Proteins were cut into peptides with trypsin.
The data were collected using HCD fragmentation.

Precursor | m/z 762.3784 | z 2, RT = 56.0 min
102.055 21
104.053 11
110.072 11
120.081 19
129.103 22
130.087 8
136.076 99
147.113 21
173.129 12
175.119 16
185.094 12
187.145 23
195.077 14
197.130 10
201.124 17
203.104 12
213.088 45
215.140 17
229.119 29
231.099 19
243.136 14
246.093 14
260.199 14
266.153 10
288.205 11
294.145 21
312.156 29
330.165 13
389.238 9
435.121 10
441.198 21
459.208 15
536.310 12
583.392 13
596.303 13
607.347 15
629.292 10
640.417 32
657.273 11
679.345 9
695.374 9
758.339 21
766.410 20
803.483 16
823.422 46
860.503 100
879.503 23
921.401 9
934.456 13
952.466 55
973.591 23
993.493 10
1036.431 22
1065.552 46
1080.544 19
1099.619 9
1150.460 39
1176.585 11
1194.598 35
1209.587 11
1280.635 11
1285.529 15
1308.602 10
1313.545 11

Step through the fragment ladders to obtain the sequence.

The precursor's neutral mass is 1522.742 Da, given m/z 762.3784 and charge 2+.

y series, C-terminal residue first, counted from water plus a proton (19.018):
y1 147.113: +128.095 = K
y2 260.199: +113.086 = L/I
y3 389.238: +129.039 = E
y4 536.310: +147.072 = F
y5 607.347: +71.037 = A
y7 823.422: +216.075 = a gap that fits C + L/I, or D + T, or E + S (order open)
y8 952.466: +129.044 = E
y9 1065.552: +113.086 = L/I
y10 1194.598: +129.046 = E
Last y -> MH+ (whole peptide): 329.15 = residues not identified by this step

b ladder from the N-terminus, baseline proton = 1.007:
b2 231.099: +230.092 = a gap that fits E + T, or M + V (order open)
b3 330.165: +99.066 = V
b4 459.208: +129.043 = E

That gives (230.092 Da)VELE(216.075 Da)AFELK; these steps do not settle the rest. Read L as L or I.

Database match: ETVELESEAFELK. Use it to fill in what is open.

230.092 = ET (calculated 230.090)
216.075 = SE (calculated 216.075)
Peptide mass: 1522.740 Da (calculated).

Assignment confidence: confident
Fragment matches:
ion	m/z
y(1)	147.113
y(2)	260.199
y(3)	389.238
y(4)	536.310
y(5)	607.347
y(7)	823.422
y(8)	952.466
y(9)	1065.552
y(10)	1194.598
b(2)	231.099
b(3)	330.165
b(4)	459.208
y(1)-H2O	129.103
y(1)-NH3	130.087
y(8)-H2O	934.456
y(10)-H2O	1176.585
b(2)-H2O	213.088
b(3)-H2O	312.156
b(4)-H2O	441.198
a(1)	102.055
a(2)	203.104
immonium F	120.081